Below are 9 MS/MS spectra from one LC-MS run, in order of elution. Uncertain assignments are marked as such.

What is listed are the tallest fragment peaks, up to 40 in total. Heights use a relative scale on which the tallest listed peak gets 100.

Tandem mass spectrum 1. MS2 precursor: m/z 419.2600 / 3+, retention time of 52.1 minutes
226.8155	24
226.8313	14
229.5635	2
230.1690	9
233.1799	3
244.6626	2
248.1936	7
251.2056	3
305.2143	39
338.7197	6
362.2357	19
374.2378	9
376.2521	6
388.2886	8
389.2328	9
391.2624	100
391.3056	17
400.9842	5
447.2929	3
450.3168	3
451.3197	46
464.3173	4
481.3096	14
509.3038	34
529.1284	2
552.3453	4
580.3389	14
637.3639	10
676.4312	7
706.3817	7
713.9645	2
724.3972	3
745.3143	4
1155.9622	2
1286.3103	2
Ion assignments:
- 451.32: y1 +K(tmtpro)
- 676.43: y4 +GS(-h2o)V
- 338.72: y4^2
- 374.24: y5^2 +A
- 362.24: b1 +(tmtpro)-G
- 509.30: b2 +F
- 580.34: b3 +A
- 637.36: b4 +G
- 706.38: b5 +S(-h2o)
- 481.31: a2
- 552.35: a3
- 305.21: whole tag
Proposed sequence: (tmtpro)-GFAGS(-h2o)VK(tmtpro)
Est. probability: 0.75
Other candidates: none close

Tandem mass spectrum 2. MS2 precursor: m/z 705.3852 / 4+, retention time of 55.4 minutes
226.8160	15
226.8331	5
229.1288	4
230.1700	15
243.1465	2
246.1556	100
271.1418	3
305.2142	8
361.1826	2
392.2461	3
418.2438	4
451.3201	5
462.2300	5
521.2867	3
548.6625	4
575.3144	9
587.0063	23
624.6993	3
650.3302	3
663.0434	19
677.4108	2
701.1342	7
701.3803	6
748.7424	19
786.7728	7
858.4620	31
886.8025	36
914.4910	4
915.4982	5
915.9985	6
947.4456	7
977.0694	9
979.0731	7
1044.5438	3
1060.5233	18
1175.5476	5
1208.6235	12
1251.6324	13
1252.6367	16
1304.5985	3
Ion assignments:
- 246.16: y2 +AR
- 361.18: y3 +N(deam)
- 462.23: y4 +T
- 575.31: y5 +I
- 947.45: y8 +DQE
- 1060.52: y9 +I
- 1175.55: y10 +D
- 1304.60: y11 +E
- 392.25: b1 +(tmtpro)-S
- 521.29: b2 +E
- 650.33: b3 +E
- 548.66: b6^3 +K(tmtpro)K(tmtpro)E
- 587.01: b7^3 +D
- 624.70: b8^3 +I
- 663.04: b9^3 +D
- 748.74: b11^3 +QE
- 858.46: b14^3 +ITN(deam)
- 229.13: y2-NH3
- 701.13: prec-NH3^4
- 305.21: whole tag
- 701.38: prec-NH3^4 iso1
Proposed sequence: (tmtpro)-SEEK(tmtpro)K(tmtpro)EDIDQEITN(deam)AR
Est. probability: 0.99
Other candidates: none close
Molecular formula: C101[13C]21H203N25[15N]6O43; Calculated monoisotopic mass: 2817.5178 Da; Precursor error: -2.2 ppm; Cleavages seen: 12 of 15

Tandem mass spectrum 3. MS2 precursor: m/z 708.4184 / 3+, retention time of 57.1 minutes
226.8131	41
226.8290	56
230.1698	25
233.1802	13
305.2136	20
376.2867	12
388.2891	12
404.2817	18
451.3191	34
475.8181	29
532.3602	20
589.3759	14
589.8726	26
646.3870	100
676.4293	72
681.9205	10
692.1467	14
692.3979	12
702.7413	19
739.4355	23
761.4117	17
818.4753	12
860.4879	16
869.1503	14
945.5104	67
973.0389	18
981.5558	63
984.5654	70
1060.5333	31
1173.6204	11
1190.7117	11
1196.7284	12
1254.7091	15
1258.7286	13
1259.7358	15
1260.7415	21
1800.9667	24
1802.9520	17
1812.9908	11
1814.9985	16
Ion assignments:
- 646.39: y6
- 945.51: y9 +GQN
- 1060.53: y10 +N(deam)
- 1173.62: y11 +L
- 860.49: y13^2 +K(tmtpro)N
- 404.28: b1 +(tmtpro)-V
- 475.82: b3^2 +K(tmtpro)N
- 532.36: b4^2 +L
- 589.87: b5^2 +N(deam)
- 739.44: b8^2 +GQN
- 818.48: b10^2 +GT
- 376.29: a1
- 702.74: prec-NH3^3
- 305.21: whole tag
Proposed sequence: (tmtpro)-VK(tmtpro)NLN(deam)GQNGTISLR
Est. probability: 0.75
Other candidates: (tmtpro)-VK(tmtpro)NLNGQN(deam)GTISLR (0.25)
Positional isomers that this scan does not fully resolve.

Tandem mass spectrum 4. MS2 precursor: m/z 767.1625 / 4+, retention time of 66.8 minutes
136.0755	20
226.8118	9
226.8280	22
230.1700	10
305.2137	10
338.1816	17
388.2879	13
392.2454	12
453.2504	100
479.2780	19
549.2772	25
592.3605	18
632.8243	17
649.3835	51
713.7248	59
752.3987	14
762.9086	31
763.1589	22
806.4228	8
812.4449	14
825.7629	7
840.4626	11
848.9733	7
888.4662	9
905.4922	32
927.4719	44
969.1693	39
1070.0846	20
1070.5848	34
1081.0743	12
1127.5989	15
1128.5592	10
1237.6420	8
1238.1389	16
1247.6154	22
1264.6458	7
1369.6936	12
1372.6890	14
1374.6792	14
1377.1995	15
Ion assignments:
- 338.18: y2 +YR
- 549.28: y4 +PN
- 905.49: y7 +SIR
- 453.25: y7^2
- 1264.65: y10 +PFD
- 632.82: y10^2
- 848.97: y11^2 +K(tmtpro)
- 1070.08: y16^2
- 713.72: y16^3
- 1127.60: y17^2 +N(deam)
- 806.42: y18^3 +Y
- 1237.64: y19^2 +G
- 392.25: b1 +(tmtpro)-S
- 479.28: b2 +S
- 592.36: b3 +L
- 649.38: b4 +G
- 812.44: b5 +Y
- 927.47: b6 +N(deam)
- 1369.69: b11
- 1081.07: b15^2
- 888.47: y7-NH3
- 1247.62: y10-NH3
- 840.46: y11-NH3^2
- 762.91: prec-NH3^4
- 136.08: imm Y
- 305.21: whole tag
- 763.16: prec-NH3^4 iso1
- 1070.58: y16^2 iso1
- 1238.14: y19^2 iso1
Proposed sequence: (tmtpro)-SSLGYN(deam)GGSLQK(tmtpro)PFDSIRPNYR
Est. probability: 0.98
Other candidates: none close
Molecular formula: C124[13C]14H215N33[15N]4O41; Calculated monoisotopic mass: 3064.6227 Da; Precursor error: -0.6 ppm; Cleavages seen: 11 of 21

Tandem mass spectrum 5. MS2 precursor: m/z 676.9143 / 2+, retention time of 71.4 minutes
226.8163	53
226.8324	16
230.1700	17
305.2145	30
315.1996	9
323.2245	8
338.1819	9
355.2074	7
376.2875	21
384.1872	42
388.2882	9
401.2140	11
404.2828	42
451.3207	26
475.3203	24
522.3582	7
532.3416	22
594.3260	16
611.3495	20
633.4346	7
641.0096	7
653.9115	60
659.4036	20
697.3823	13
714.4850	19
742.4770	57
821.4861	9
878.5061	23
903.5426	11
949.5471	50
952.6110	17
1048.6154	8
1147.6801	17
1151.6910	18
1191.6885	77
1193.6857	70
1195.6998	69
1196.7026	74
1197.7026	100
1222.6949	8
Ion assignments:
- 401.21: y3 +PT(fo)R
- 611.35: y5 +PL
- 821.49: y7 +PI
- 878.51: y8 +G
- 949.55: y9 +A
- 404.28: b1 +(tmtpro)-V
- 475.32: b2 +A
- 532.34: b3 +G
- 742.48: b5 +PI
- 952.61: b7 +PL
- 384.19: y3-NH3
- 594.33: y5-NH3
- 376.29: a1
- 714.49: a5
- 305.21: whole tag
Proposed sequence: (tmtpro)-VAGPIPLPT(fo)R
Est. probability: 0.85
Other candidates: none close
Molecular formula: C56[13C]7H106N14[15N]2O16; Calculated monoisotopic mass: 1351.8148 Da; Precursor error: -0.6 ppm; Cleavages seen: 5 of 9

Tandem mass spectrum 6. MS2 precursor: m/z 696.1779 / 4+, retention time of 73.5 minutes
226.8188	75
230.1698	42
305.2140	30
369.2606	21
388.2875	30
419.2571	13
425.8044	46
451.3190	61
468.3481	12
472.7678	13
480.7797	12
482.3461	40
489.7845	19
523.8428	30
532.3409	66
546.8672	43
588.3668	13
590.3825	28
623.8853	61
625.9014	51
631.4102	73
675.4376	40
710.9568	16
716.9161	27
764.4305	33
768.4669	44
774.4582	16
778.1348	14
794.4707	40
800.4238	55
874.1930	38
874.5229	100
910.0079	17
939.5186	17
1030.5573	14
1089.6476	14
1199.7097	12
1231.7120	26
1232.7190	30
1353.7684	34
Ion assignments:
- 451.32: y1 +K(tmtpro)
- 523.84: y3^2 +YK(tmtpro)
- 588.37: y4^2 +E
- 623.89: y5^2 +A
- 716.92: y7^2 +AN(deam)
- 910.01: y11^2
- 369.26: b1^2 +(tmtpro)-K(tmtpro)
- 425.80: b2^2 +L
- 482.35: b3^2 +I
- 546.87: b4^2 +E
- 590.38: b5^2 +S
- 625.90: b6^2 +A
- 675.44: b7^2 +V
- 710.96: b8^2 +A
- 768.47: b9^2 +N(deam)
- 305.21: whole tag
Proposed sequence: (tmtpro)-K(tmtpro)LIESAVAN(deam)AEYK(tmtpro)K(tmtpro)
Est. probability: 0.99
Other candidates: none close
Molecular formula: C102[13C]28H217N21[15N]8O35; Calculated monoisotopic mass: 2780.6794 Da; Precursor error: +1.1 ppm; Cleavages seen: 12 of 13

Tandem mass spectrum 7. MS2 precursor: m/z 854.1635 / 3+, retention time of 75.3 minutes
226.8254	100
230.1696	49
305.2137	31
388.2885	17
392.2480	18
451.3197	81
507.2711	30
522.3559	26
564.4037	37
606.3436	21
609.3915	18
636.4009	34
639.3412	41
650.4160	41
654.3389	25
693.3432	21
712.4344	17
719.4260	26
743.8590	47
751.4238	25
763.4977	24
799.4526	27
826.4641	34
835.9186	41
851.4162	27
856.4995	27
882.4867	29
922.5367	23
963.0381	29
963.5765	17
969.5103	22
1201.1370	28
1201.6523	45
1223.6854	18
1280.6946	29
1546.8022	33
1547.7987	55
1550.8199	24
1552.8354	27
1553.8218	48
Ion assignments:
- 451.32: y1 +K(tmtpro)
- 636.40: y4 +GAG
- 751.42: y5 +D
- 963.58: y7 +LV
- 392.25: b1 +(tmtpro)-S
- 507.27: b2 +S(fo)
- 799.45: b9^2
- 963.04: b12^2 +LVD
- 305.21: whole tag
Proposed sequence: (tmtpro)-SS(fo)DVK(tmtpro)PTVFLVDGAGK(tmtpro)
Est. probability: 0.30
Other candidates: none close

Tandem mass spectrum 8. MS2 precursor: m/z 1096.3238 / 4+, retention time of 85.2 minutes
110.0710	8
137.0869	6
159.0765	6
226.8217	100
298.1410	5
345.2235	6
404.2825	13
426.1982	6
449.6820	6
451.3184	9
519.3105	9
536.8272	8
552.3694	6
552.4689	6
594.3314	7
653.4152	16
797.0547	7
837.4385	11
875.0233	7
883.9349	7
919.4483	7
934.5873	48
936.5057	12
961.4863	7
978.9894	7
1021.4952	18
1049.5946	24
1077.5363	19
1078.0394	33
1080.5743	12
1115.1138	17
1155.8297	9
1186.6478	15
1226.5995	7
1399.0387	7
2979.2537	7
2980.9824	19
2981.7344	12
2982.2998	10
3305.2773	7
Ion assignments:
- 451.32: y1 +K(tmtpro)
- 552.37: y2 +T
- 653.42: y3 +T
- 934.59: y6 +PAI
- 1115.11: y18^2
- 404.28: b1 +(tmtpro)-V
- 519.31: b2 +N(deam)
- 837.44: b5 +GFN
- 936.51: b6 +V
- 1049.59: b7 +L
- 1186.65: b8 +H
- 1077.54: b17^2
- 298.14: int PAE
- 426.20: int PAEQ
- 110.07: imm H
- 1078.04: b17^2 iso1
Proposed sequence: (tmtpro)-VN(deam)GFNVLHPM(ox)GYDAFGLPAEQYAIQTGVHPAITTK(tmtpro)
Est. probability: 0.85
Other candidates: none close
Molecular formula: C188[13C]14H307N45[15N]4O57S; Calculated monoisotopic mass: 4381.2702 Da; Precursor error: -0.9 ppm; Cleavages seen: 11 of 34

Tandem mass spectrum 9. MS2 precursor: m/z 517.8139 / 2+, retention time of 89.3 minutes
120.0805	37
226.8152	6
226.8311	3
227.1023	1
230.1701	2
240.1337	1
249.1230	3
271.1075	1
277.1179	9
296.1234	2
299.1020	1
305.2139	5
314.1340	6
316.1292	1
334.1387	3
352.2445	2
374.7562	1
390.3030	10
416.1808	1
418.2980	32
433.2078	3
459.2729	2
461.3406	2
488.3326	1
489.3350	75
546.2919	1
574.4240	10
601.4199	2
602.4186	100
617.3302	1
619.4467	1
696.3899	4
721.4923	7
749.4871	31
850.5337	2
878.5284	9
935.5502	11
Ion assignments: none made
Proposed sequence: no reliable match

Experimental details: Proteins were subjected to digestion with trypsin. Recorded on Orbitrap Fusion Lumos.